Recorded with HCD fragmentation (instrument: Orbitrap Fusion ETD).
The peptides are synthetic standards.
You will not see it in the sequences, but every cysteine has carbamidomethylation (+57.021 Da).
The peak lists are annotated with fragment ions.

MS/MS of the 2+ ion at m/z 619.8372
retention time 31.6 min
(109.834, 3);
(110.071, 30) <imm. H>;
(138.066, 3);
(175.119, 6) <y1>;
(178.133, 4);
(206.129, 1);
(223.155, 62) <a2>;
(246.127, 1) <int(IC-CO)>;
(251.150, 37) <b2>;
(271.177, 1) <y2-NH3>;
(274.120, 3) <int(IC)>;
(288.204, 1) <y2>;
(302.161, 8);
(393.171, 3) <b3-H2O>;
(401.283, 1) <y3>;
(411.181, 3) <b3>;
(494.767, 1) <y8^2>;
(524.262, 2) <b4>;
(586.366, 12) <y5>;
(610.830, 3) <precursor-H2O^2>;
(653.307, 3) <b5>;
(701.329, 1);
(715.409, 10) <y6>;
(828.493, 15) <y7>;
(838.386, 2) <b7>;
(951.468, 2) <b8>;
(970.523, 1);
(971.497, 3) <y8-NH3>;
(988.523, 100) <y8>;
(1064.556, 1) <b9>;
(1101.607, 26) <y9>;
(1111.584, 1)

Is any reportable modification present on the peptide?
No reportable modification.

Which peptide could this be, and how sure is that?
#1 HICLEGQLIR (confidence 99%)